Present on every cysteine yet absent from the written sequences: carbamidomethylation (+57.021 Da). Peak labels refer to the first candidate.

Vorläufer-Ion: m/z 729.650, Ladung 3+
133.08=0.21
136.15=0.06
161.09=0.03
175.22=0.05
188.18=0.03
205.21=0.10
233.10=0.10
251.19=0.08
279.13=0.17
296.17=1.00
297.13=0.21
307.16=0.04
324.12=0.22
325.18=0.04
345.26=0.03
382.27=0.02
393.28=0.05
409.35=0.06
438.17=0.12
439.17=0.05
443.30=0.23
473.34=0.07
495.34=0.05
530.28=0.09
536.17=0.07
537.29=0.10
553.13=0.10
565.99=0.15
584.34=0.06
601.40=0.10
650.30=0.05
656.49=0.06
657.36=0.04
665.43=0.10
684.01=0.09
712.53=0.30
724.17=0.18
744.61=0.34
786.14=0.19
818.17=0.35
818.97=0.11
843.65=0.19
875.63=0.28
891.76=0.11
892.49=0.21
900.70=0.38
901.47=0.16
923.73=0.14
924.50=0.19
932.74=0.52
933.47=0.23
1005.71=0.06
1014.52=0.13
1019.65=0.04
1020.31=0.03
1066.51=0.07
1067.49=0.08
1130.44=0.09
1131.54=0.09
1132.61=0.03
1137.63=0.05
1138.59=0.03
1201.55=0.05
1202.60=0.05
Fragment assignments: 133.08: a1, 136.15: Imm-Y, 175.22: y1, 205.21: y3²⁺, 296.17: a2, 324.12: b2, 409.35: y3, 438.17: b3, 536.17: b4-NH3, 537.29: y4, 553.13: b4, 565.99: y9²⁺, 601.40: y10²⁺, 650.30: y5, 656.49: y11-H2O²⁺, 665.43: y11²⁺, 744.61: y13²⁺, 818.17: y14²⁺, 875.63: y15²⁺, 892.49: y7, 924.50: b16-H2O²⁺, 932.74: y16²⁺, 933.47: b16²⁺, 1130.44: y9, 1201.55: y10, 1202.60: y10 13C
Likeliest peptide: CYNDFGTQAHTNQIQSM(ox)R
ID confidence: 0.99
Matched intensity: 56%
Species: Danio rerio

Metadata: The material is from Danio rerio. enzyme=trypsin. Tandem mass spectra were obtained on LTQ Orbitrap by means of HCD fragmentation. Fragments were measured at unit resolution, so match them within 0.5 m/z.